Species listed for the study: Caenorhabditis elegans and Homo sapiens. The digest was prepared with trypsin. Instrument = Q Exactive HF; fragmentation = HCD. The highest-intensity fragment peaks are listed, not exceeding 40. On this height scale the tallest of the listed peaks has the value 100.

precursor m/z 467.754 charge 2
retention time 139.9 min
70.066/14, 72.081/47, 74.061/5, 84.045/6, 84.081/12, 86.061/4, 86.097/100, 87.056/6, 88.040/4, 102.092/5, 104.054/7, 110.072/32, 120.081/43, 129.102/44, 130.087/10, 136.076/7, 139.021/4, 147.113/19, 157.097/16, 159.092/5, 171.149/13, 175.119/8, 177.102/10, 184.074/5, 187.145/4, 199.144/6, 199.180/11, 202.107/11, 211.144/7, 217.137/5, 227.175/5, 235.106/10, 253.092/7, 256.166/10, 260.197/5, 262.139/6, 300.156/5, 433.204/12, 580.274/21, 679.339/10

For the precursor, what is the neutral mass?
In daltons, 933.493, from (m/z − 1.00728) × 2.

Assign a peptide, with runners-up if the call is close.
GVVVFGNDK [99%]

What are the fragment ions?
72.081 imm V, 84.081 imm K-NH3, 87.056 imm N, 88.040 imm D, 120.081 imm F, 129.102 a2, 130.087 y1-NH3, 147.113 y1, 157.097 b2, 171.149 internal VV-CO, 199.144 internal VV, 256.166 b3, 262.139 y2, 433.204 y4, 580.274 y5, 679.339 y6